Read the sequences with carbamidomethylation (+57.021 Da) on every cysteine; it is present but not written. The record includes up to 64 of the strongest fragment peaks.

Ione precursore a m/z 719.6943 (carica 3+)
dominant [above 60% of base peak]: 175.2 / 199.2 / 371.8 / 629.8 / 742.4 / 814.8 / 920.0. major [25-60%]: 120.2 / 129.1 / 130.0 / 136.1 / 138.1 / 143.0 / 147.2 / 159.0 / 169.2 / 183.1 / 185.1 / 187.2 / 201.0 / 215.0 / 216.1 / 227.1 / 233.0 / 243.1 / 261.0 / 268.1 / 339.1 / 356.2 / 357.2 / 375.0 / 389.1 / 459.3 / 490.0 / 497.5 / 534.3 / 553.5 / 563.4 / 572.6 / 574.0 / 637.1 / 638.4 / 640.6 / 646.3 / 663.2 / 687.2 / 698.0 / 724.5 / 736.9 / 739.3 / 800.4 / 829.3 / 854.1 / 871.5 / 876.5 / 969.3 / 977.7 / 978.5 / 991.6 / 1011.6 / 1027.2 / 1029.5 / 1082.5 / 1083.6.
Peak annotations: y17++ = 920.0, y11++ = 629.8, y1+ = 175.2, y15++ = 814.8, y6+ = 742.4, y16++ = 871.5, y13++ = 736.9, y3+ = 459.3, y12++ = 687.2, imm F = 120.2
Putative peptide: FGNPLGVVDNSTVDPADRQR, almost certain, 99%
Calculated monoisotopic mass: 2156.0610 Da
Precursor error: +0.0 ppm
Bonds covered: 9 of 19
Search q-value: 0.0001
Species: Mycolicibacterium smegmatis
Order not shown by the fragments: F1-N3, G6-V7, N10-D14, P15-D17, R18-Q19

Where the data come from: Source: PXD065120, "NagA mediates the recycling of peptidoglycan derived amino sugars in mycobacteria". Derived from Mycolicibacterium smegmatis. The sample: material: whole cells; medium: Middlebrook 7H9; time: mid-exponential phase (OD600 0.8); genotype: nagA deletion mutant. The proteins had been digested by trypsin. MS instrument: Orbitrap Fusion. The fragment scans are low resolution (about ±0.5 m/z).